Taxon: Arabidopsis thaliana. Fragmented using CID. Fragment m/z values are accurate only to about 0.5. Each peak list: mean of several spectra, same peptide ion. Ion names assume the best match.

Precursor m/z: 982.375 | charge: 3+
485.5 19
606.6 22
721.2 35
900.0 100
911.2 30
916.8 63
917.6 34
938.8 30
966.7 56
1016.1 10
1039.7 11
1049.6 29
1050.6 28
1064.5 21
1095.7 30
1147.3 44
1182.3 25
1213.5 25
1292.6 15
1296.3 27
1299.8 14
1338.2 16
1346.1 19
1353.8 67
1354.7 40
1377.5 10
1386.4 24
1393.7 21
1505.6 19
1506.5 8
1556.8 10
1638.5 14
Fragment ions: 1147.3 -> y9+, 1505.6 -> y12+, 1039.7 -> y17++, 485.5 -> b4+, 966.7 -> b8+, 1095.7 -> b9+, 721.2 -> b12++, 900.0 -> b15++, 1213.5 -> b20++, 1386.4 -> b23++, 1049.6 -> y9-H3PO4+, 1292.6 -> y11-H3PO4+, 1182.3 -> y20-H3PO4++, 1296.3 -> y22-H3PO4++, 1353.8 -> y23-H3PO4++, 1393.7 -> y23-H2O++, 1506.5 -> y12+ iso1
Rank 1: (me2)-IDLDK(me2)PEVEDDDDNEDDDS(ph)DDDDK(me2)
Estimated probability: 0.99
Mods: dimethylation on the N-terminus, dimethylation on K5, phosphorylation on S19 and dimethylation on K24
Theoretical neutral mass: 2944.1030 Da
Bond coverage: 8 of 23
Protein match: Nascent polypeptide-associated complex subunit alpha-like protein 1 (At3g12390, Q9LHG9)
Location: 18-41
Organism: Arabidopsis thaliana
Residues the ladder does not order: I1-D4, K5-E7, D13-E15, D16-D20